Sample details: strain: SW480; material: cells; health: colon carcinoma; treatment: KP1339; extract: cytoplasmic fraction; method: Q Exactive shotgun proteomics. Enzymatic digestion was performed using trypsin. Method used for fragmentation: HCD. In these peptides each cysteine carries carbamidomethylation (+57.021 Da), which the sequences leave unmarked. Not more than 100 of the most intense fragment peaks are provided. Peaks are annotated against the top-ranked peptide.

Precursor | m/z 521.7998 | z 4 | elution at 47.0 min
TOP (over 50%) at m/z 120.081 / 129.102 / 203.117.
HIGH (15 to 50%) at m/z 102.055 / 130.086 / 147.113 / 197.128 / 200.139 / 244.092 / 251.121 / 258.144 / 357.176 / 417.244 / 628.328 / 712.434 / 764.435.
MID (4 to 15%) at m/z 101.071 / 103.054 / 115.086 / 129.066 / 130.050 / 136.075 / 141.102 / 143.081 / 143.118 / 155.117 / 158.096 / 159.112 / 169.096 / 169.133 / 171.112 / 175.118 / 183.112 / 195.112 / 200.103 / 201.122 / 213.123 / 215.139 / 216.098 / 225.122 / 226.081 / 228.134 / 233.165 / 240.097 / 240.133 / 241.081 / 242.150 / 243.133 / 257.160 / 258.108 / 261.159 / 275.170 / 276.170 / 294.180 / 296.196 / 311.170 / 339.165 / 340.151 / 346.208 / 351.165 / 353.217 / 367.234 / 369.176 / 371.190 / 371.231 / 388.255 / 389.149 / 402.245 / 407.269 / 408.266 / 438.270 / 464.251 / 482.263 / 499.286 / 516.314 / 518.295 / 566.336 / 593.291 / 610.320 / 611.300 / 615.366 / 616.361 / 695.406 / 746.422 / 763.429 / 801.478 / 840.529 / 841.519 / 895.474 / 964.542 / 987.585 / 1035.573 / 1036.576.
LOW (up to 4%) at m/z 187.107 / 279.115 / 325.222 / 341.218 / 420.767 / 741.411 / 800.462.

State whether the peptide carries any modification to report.
No.

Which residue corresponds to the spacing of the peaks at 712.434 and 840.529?
The residue matching the gap of 128.095 is lysine (K), residue mass 128.095.

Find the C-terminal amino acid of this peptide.
K = lysine.

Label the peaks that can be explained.
| m/z | ion |
|---|---|
| 129.102 | y1-H2O |
| 120.081 | Imm-F |
| 712.434 | y7 |
| 417.244 | y4 |
| 147.113 | y1 |
| 628.328 | b5 |
| 258.144 | b2 |
| 357.176 | int ELN |
| 102.055 | Imm-E |
| 130.086 | y1-NH3 |
| 240.133 | b2-H2O |
| 101.071 | Imm-Q |
| 346.208 | y3 |
| 339.165 | int ELN-H2O |
| 296.196 | int PVV |
| 371.231 | b3 |
| 516.314 | y5 |
| 611.300 | b5-NH3 |
| 615.366 | y11++ |
| 438.270 | int PVVAA |
| 257.160 | y2-H2O |
| 482.263 | b4-NH3 |
| 353.217 | b3-H2O |
| 499.286 | b4 |
| 367.234 | int PVVA |
| 275.170 | y2 |
| 242.150 | int VAA |
| 840.529 | y8 |
| 518.295 | int ELFK |
| 695.406 | y7-NH3 |
| 371.190 | int ELQ |
| 610.320 | b5-H2O |
| 741.411 | b6 |
| 420.767 | y8++ |
| 325.222 | int KPV |
| 341.218 | int VVAA |

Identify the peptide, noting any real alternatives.
KELQELNELFKPVVAAQK - 99%

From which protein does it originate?
Zinc finger CCCH domain-containing protein 15 (ZC3H15, Q8WU90), residues 76 to 93.

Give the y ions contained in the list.
y1, y2, y3, y4, y5, y7, y8 and y11.

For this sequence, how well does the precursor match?
The theoretical value, m/z 521.7992, yields a relative error of +1.1 ppm.

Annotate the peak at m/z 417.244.
The ion y4 accounts for m/z 417.244: the last 4 residues (AAQK), charge 1+.